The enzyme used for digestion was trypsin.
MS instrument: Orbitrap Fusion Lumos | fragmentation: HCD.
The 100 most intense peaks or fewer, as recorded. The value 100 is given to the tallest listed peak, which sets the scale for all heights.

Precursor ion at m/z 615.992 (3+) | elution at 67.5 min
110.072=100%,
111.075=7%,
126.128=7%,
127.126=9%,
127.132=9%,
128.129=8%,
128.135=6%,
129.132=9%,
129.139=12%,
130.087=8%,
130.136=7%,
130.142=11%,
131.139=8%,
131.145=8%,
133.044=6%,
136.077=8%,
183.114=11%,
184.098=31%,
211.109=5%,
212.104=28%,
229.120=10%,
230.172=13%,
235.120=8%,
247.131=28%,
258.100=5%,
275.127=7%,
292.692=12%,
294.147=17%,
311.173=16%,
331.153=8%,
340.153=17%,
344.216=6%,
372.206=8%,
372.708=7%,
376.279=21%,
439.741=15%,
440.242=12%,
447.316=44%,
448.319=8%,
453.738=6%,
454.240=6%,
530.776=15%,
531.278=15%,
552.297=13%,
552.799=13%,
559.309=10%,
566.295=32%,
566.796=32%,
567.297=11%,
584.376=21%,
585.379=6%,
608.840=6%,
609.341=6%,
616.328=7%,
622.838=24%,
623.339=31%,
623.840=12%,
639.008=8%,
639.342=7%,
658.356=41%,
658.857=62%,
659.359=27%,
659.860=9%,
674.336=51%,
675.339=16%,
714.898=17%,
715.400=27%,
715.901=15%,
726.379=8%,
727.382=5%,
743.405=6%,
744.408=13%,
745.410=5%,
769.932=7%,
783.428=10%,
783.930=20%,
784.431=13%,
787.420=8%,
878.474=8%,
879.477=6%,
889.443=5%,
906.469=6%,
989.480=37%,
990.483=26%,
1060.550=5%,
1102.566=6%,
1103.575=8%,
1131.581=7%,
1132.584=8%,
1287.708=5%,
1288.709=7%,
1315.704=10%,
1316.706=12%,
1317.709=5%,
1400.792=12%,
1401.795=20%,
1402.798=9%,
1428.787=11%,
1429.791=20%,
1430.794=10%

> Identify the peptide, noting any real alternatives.
(+229.16)-NTNDISDLC(+57.02)HAK(+229.16) (prob. 99%)

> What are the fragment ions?
110.072: imm. H, 674.336: b4+, 447.316: y2+, 989.480: b7+, 990.483: b7+ isotope, 376.279: y1+, 584.376: y3+, 675.339: b4+ isotope, 744.408: y4+, 230.172: tag ion, 292.692: y3++, 129.139: reporter ion, 130.142: reporter ion, 559.309: b3+, 127.132: reporter ion, 129.132: reporter ion, 127.126: reporter ion, 448.319: y2+ isotope, 131.145: reporter ion, 128.129: reporter ion, 1103.575: b8+ isotope, 131.139: reporter ion, 787.420: b5+, 111.075: imm. H isotope, 130.136: reporter ion, 126.128: reporter ion, 585.379: y3+ isotope, 133.044: imm. C(cam), 1102.566: b8+, 128.135: reporter ion, 344.216: b1+, 745.410: y4+ isotope

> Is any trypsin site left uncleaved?
There are none.

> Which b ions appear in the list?
b1, b3, b4, b5, b7 and b8.